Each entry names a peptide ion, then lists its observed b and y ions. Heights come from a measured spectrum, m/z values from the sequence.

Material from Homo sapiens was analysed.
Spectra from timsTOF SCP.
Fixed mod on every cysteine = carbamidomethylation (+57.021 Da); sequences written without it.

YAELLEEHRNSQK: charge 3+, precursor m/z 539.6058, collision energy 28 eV
364.150; 73.93 b3
385.207; 63.38 y6^2
449.728; 55.62 y7^2
477.234; 52.10 b4
514.249; 100.00 y8^2
570.791; 76.07 y9^2
627.333; 96.48 y10^2
628.307; 66.21 b10^2
632.347; 52.10 y5
691.855; 57.76 y11^2
727.373; 90.87 y12^2
769.406; 54.93 y6
898.449; 29.57 y7
1027.492; 45.07 y8

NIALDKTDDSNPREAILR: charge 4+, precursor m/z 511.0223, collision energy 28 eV
288.203; 34.59 y2
299.171; 52.64 b3
427.764; 78.96 y7^2
528.301; 92.48 y9^2
585.815; 17.30 y10^2
643.328; 99.27 y11^2
655.377; 84.96 b6
693.852; 100.00 y12^2
757.900; 89.45 y13^2
815.413; 47.36 y14^2
820.897; 46.61 b15^2

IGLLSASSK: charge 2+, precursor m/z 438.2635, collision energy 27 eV
321.177; 100.00 y3
392.214; 37.04 y4
479.246; 80.76 y5
555.350; 73.34 b6
592.330; 44.43 y6
642.382; 15.55 b7
705.414; 32.59 y7
762.436; 52.59 y8

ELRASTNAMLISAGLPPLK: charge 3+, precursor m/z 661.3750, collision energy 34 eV
357.250; 25.00 y3
386.701; 65.09 b7^2
422.220; 61.52 b8^2
454.302; 100.00 y4
487.740; 23.01 b9^2
544.282; 39.67 b10^2
557.304; 46.02 b5
567.386; 31.74 y5
570.346; 56.74 y11^2
624.408; 66.26 y6
644.340; 59.91 b12^2
658.352; 22.62 b6
662.886; 32.93 y13^2
695.445; 20.63 y7
708.369; 24.60 b14^2
772.395; 21.03 b7
782.477; 72.61 y8
813.438; 52.78 b16^2
843.432; 34.91 b8
895.561; 25.81 y9
918.506; 38.89 b18^2
974.472; 50.78 b9
1008.645; 11.90 y10
1087.556; 20.63 b10
1200.641; 42.85 b11

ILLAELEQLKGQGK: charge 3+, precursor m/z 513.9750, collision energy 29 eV
227.175; 26.86 b2
332.193; 39.72 y3
389.214; 12.00 y4
411.297; 25.71 b4
444.251; 20.00 y8^2
500.793; 27.15 y9^2
517.309; 22.57 y5
565.314; 31.42 y10^2
600.833; 100.00 y11^2
630.393; 18.57 y6
657.375; 46.85 y12^2
713.917; 28.56 y13^2
758.452; 43.43 y7
887.495; 27.71 y8
1000.579; 26.29 y9
1129.621; 5.71 y10
1200.658; 22.00 y11